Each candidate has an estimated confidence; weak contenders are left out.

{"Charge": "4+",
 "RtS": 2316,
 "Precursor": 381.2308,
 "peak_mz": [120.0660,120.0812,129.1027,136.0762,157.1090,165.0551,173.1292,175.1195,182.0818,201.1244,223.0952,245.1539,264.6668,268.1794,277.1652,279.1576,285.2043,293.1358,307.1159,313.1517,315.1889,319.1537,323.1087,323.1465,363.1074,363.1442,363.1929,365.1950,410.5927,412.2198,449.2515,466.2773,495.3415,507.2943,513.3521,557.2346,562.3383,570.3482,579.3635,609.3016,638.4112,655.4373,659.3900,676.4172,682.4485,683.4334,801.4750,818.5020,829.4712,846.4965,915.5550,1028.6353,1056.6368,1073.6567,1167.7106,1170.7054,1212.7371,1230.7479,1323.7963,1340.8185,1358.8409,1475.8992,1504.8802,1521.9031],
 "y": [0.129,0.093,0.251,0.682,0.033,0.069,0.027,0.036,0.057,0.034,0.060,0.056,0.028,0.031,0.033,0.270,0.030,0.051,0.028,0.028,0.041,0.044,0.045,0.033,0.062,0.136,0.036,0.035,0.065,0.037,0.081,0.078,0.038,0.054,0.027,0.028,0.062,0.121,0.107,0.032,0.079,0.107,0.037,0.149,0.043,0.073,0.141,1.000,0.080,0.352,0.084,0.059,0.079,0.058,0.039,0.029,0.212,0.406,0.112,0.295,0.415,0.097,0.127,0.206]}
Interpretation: RKERLYPLRKY
Reliability: 99%
Could also be: none
Explained intensity: 51% | Bond coverage: 8 of 10 | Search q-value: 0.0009 | Neutral mass: 1520.894 Da | Stretches of unproven order: R1-K2, E3-R4
Fragment assignments: 818.5020 [a6], 136.0762 [imm. Y], 846.4965 [b6], 1212.7371 [b9], 1521.9031 [parent], 676.4172 [y5], 570.3482 [b4], 1323.7963 [b10-NH3], 579.3635 [y4], 655.4373 [a5], 449.2515 [y3-NH3], 829.4712 [b6-NH3], 1056.6368 [b8], 466.2773 [y3], 683.4334 [b5], 562.3383 [y4-NH3], 1028.6353 [a8], 182.0818 [y1], 315.1889 [b7+++], 495.3415 [internal-PLRK], 659.3900 [y5-NH3], 277.1652 [b4-NH3++], 268.1794 [b2-NH3], 285.2043 [b2]

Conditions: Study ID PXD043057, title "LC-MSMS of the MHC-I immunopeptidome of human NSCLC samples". organism=Homo sapiens. The sample: material: lung tumor tissue; clinical group: non-small cell lung carcinoma; extract: MHC class I immunoprecipitation (W6/32), eluted peptides. No digest: the peptides were measured without adding a protease. What were the spectra measured on? orbitrap.